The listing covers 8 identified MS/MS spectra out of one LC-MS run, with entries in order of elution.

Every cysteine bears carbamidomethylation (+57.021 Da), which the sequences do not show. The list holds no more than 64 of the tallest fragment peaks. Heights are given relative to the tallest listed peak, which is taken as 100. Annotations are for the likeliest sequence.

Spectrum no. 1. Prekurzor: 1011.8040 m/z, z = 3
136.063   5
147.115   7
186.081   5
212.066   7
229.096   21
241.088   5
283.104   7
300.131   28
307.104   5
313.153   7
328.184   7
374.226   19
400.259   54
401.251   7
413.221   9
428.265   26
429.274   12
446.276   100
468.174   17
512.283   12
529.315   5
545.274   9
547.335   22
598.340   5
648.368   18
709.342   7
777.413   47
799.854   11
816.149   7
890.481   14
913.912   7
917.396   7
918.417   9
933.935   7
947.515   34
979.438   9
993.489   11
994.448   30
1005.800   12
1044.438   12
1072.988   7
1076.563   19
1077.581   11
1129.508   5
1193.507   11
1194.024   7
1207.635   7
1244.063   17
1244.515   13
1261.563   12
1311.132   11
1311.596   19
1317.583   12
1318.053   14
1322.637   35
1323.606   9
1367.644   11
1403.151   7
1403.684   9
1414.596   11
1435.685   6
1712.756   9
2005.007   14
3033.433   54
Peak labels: y4 (400.259), y7 (777.413), y12 (1322.637), y9 (947.515), b3 (300.131), b2 (229.096), y10 (1076.563), y6 (648.368), b22^2 (1244.063), y8 (890.481), b5 (512.283), precursor-H2O^3 (1005.800), y22^2 (1261.563), b23^2 (1317.583), b14^2 (799.854), b21^2 (1193.507), y24^2 (1367.644), b4 (413.221), b17^2 (979.438), y1 (147.115), b2-NH3 (212.066), b3-NH3 (283.104), y13-H2O^2 (709.342), b16^2 (913.912), y25^2 (1403.151), y13 (1435.685)
Match: NNAIVCNIGHFDNEIDMEGLETFPGVK
Match confidence: 99%

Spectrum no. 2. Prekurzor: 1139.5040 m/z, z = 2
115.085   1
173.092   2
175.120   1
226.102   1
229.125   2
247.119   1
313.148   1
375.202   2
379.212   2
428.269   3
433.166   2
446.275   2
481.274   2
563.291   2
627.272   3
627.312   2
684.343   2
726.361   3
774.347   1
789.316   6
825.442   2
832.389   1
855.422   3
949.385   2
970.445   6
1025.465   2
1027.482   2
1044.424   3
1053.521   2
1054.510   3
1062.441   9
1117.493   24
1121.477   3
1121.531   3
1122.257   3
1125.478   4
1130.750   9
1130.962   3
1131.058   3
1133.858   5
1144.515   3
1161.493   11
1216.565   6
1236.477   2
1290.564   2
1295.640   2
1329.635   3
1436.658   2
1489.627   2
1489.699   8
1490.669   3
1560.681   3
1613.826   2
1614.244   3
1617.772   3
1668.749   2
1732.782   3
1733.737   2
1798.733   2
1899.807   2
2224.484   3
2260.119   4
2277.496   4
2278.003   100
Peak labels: precursor (2278.003), y9 (1117.493), b11 (1161.493), b10 (1062.441), y12 (1489.699), y10 (1216.565), y8 (970.445), b8 (789.316), y11 (1329.635), b10-H2O (1044.424), y15 (1732.782), y6 (726.361), y14 (1617.772), b16 (1798.733), y3 (379.212), y18^2 (1025.465), b12-H2O (1290.564), b17 (1899.807), y1 (175.120)
Match: DLTSEDGACLVFDEVM(+15.99)TGFR
Match confidence: 99%

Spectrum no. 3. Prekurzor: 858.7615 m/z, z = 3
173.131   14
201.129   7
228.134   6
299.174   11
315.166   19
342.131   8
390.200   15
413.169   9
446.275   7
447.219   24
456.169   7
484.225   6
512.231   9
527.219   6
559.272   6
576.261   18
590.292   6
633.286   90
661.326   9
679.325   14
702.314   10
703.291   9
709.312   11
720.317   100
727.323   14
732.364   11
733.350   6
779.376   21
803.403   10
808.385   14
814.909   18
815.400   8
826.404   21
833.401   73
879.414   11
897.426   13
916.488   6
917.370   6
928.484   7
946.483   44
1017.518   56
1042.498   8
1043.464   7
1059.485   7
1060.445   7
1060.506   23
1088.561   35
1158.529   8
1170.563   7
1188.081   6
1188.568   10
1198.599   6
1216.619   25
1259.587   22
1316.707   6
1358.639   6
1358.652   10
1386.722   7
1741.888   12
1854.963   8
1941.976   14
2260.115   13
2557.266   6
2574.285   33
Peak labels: y7 (720.317), y6 (633.286), y8 (833.401), y10 (1017.518), y9 (946.483), y11 (1088.561), precursor (2574.285), y12 (1216.619), y4 (447.219), b10 (1060.506), b13 (1259.587), b8 (826.404), b3 (315.166), y5 (576.261), y3 (390.200), b8-H2O (808.385), a2 (173.131), b7 (727.323), b20 (1941.976), y23 (2260.115), b9 (897.426), b18 (1741.888), AVQ internal (299.174), b7-H2O (709.312), b9-H2O (879.414), b14 (1358.652), b12 (1188.568), y7-H2O (702.314), PDEA internal (413.169), y7-NH3 (703.291), b19 (1854.963), b10-H2O (1042.498), PDE internal (342.131), y8-H2O (815.400), b12-H2O (1170.563), y14 (1386.722), b10-NH3 (1043.464), y9-H2O (928.484), y12-H2O (1198.599), IN internal (228.134)
Match: SINPDEAVAYGAAVQAAILSGEGNEK
Match confidence: 90%
Other possibilities: SINPDEAVAYGAAVQAAILSGEGDQK, 5%
The fragments do not clearly separate these candidates.

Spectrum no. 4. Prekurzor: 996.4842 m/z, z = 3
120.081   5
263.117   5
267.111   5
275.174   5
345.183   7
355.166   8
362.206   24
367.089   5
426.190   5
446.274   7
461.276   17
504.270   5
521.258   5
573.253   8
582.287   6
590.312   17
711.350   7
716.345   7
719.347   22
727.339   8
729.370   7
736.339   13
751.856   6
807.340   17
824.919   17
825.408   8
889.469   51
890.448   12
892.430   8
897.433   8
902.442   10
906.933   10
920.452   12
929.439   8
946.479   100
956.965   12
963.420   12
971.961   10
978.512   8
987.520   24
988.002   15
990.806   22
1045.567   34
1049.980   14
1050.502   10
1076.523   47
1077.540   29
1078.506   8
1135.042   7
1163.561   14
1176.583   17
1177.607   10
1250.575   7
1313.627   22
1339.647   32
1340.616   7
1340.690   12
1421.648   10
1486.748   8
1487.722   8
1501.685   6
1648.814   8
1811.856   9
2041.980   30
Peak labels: y9 (946.479), y8 (889.469), b10 (1076.523), y10 (1045.567), y12 (1339.647), b18 (2041.980), y3 (362.206), b24^2 (1313.627), precursor-NH3^3 (990.806), y6 (719.347), y11 (1176.583), y4 (461.276), y5 (590.312), b19^2 (1049.980), b17-NH3^2 (963.420), b17^2 (971.961), b16 (1811.856), b16-H2O^2 (897.433), b20^2 (1078.506), y13 (1486.748), b15 (1648.814), y3-NH3 (345.183), b21^2 (1135.042), immonium F (120.081), y2 (275.174)
Match: GVLDGKYDDLPEQAFYMVGGIEEVSQK
Match confidence: 99%

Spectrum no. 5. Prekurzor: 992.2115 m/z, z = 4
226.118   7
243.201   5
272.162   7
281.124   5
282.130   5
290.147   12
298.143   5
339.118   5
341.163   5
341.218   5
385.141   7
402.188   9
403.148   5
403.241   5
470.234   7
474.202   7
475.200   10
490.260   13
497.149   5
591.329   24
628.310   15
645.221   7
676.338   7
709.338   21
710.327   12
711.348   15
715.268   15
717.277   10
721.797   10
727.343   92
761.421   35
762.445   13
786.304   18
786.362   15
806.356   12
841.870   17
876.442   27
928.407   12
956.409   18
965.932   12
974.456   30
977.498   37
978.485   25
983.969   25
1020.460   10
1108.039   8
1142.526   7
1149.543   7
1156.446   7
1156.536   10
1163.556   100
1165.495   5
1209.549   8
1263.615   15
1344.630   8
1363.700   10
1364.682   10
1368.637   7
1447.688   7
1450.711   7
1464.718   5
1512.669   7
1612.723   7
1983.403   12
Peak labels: y10 (1163.556), b7 (727.343), y9 (977.498), y7 (761.421), y8 (876.442), b7-H2O (709.338), y4 (490.260), y2 (290.147), b7-NH3 (710.327), precursor^2 (1983.403), y12 (1363.700), b4 (474.202), PQ internal (226.118), GLT internal (272.162), y21^2 (1142.526), y13-NH3 (1447.688), b15 (1512.669), y13 (1464.718)
Match: M(+15.99)TPQPGVPAEECGAAVAAESSTGTWTTVWTDGLTSLDR
Match confidence: 90%

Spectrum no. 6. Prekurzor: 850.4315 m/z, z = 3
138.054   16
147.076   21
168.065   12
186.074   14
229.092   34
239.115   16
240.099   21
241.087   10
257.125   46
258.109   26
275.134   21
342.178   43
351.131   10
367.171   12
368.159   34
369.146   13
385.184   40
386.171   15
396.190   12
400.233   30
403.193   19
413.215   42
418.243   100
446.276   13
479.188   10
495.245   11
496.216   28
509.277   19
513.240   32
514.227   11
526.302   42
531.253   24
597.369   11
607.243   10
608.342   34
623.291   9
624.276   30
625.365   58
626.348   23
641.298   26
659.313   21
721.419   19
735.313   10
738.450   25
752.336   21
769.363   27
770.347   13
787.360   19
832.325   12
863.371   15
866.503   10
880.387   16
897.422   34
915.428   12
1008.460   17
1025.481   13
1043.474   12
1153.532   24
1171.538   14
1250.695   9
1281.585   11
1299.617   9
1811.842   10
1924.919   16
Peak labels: b6 (625.365), y2-H2O (257.125), b3 (342.178), b4 (413.215), b5 (526.302), y3-H2O (385.184), b6-NH3 (608.342), b2 (229.092), y4-H2O (513.240), y2-NH3 (258.109), b7 (738.450), y4 (531.253), y5 (659.313), y1 (147.076), y2 (275.134), y3 (403.193), b5-NH3 (509.277), b7-NH3 (721.419), y6 (787.360), y15 (1924.919), y3-NH3 (386.171), y9 (1171.538), y6-NH3 (770.347), y8 (1043.474), b4-NH3 (396.190), y7 (915.428), a6 (597.369), y4-NH3 (514.227), b8 (866.503), y14 (1811.842), y10 (1299.617), b11 (1250.695)
Match: NNLALVIQQQQQQQQQQQQQQ
Match confidence: 99%

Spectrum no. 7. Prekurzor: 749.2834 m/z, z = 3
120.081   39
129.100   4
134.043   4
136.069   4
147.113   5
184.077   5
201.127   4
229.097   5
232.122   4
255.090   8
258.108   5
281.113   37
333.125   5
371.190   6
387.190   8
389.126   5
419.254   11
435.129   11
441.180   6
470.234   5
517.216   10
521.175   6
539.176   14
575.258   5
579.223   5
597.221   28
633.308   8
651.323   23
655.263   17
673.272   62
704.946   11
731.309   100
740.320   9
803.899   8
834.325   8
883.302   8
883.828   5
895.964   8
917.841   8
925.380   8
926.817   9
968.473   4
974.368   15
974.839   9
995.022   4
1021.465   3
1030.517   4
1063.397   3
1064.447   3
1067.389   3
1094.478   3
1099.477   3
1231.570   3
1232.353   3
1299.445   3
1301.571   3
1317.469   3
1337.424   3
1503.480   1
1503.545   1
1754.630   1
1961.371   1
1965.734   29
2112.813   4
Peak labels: immonium F (120.081), y2 (281.113), b16 (1965.734), b16-H2O^2 (974.368), b15^2 (926.817), b16-NH3^2 (974.839), b3 (387.190), b14-H3PO4^2 (834.325), b14^2 (883.302), y1 (134.043), b17 (2112.813), b10 (1299.445), b15-H3PO4 (1754.630)
Match: KEEEKEES(+79.97)DDDM(+15.99)GFSLFD
Match confidence: 90%

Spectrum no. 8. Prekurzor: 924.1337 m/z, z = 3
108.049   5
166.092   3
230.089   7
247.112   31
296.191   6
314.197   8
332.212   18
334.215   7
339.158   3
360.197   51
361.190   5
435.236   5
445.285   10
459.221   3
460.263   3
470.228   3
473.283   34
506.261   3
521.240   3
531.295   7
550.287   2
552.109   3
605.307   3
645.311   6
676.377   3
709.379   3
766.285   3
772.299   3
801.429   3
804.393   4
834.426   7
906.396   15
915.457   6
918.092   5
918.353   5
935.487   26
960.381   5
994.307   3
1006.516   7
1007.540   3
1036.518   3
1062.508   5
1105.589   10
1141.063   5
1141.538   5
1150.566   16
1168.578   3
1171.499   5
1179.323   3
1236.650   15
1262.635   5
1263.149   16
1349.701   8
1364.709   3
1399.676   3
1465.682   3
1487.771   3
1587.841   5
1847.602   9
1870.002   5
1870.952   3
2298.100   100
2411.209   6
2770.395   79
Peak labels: y22 (2298.100), precursor (2770.395), b3 (360.197), b4 (473.283), b2 (247.112), y9 (935.487), y12 (1236.650), a4 (445.285), y11 (1105.589), y13 (1349.701), y10 (1006.516), y23 (2411.209), y24^2 (1262.635), y3 (435.236), y22-NH3^2 (1141.063), y15 (1587.841), y6 (676.377), y20^2 (1036.518), b23^2 (1168.578)
Match: VM(+15.99)LLPESDPNATHIMVATGTGIAPYR
Match confidence: 90%

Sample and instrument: Recorded for this sample: organism: Physcomitrella patens. The proteins were cleaved with trypsin. Acquisition was done on TripleTOF 5600.